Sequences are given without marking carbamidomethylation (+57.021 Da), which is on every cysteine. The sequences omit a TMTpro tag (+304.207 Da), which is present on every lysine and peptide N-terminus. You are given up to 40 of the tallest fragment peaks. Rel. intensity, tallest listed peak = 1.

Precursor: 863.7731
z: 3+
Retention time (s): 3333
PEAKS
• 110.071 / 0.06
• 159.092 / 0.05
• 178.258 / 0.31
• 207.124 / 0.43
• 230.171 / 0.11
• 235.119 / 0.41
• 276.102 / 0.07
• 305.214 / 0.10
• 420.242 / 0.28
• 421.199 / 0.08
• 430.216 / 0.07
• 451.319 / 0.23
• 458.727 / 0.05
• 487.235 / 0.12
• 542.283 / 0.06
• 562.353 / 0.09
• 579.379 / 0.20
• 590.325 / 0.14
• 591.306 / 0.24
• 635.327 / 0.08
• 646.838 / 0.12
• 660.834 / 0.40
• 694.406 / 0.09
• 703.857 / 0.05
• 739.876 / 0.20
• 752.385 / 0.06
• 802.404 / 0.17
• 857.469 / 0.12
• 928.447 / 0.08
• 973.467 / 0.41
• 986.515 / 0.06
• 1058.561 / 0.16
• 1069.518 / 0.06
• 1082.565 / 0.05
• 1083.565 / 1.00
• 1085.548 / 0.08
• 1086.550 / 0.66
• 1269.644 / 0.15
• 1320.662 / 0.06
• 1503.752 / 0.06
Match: N[Deamidated]GNPNGGGLPHWPEYDQK
Confidence in the match: confident, 98%
Molecular formula: C103[13C]14H171N27[15N]4O35 | Monoisotopic mass: 2588.2905 Da | Precursor mass error: +2.7 ppm | Explained intensity: 80% | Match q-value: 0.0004 | Protein: Carboxylesterase 1D (Ces1d, Q8VCT4) | Residues: 504-521 | Protein's organism: Mus musculus | Measured neutral mass: 2588.297 Da
Matched peaks:
110.071  immonium H
159.092  immonium W
207.124  internal-PH-CO
235.119  internal-PH
305.214  whole tag
420.242  b1
421.199  internal-PHW
451.319  y1
542.283  y6++
562.353  y2-NH3
579.379  y2
591.306  b3
635.327  y7++
660.834  b11++
694.406  y3
703.857  y8++
752.385  y9++
802.404  b5
857.469  y4
973.467  b8
986.515  y5
1058.561  a9
1069.518  b9-NH3
1083.565  y6
1086.550  b9
1269.644  y7
1320.662  b11
1503.752  y9

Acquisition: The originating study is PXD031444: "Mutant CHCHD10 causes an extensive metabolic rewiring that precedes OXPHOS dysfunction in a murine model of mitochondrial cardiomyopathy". Biological source: Mus musculus. The sample: material: heart. Digestion was done with trypsin. Instrument: Orbitrap Fusion Lumos, HCD.